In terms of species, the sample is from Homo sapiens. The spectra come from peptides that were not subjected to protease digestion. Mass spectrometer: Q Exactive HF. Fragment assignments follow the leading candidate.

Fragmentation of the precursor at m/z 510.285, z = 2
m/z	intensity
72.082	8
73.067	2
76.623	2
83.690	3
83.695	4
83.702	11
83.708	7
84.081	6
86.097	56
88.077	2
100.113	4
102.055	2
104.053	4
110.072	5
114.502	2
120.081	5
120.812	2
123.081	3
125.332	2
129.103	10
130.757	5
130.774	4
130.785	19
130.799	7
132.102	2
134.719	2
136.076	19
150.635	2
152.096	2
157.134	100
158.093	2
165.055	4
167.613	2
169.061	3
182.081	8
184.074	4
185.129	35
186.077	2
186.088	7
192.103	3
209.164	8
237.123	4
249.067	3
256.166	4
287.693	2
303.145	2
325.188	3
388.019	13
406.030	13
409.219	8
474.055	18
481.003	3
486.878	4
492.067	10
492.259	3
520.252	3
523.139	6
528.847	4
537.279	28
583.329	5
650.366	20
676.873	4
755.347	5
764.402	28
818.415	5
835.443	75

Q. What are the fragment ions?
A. 182.081 -> y1 +Y | 409.219 -> y3 +RA | 537.279 -> y4 +Q | 650.366 -> y5 +L | 764.402 -> y6 +N | 835.443 -> y7 +A | 185.129 -> b2 +AI | 256.166 -> b3 +A | 520.252 -> y4-17 | 818.415 -> y7-17 | 157.134 -> a2 | 158.093 -> int AN-28 | 186.088 -> int AN | 86.097 -> immonium L/I | 136.076 -> immonium Y

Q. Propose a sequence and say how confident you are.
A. AIANLQRAY (99%)

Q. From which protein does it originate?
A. E3 ubiquitin-protein ligase CHIP (STUB1, Q9UNE7), residues 113 to 121.

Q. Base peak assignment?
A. The peak at m/z 157.134 is assigned to a2, which represents the first 2 residues (AI), charge 1+, minus CO.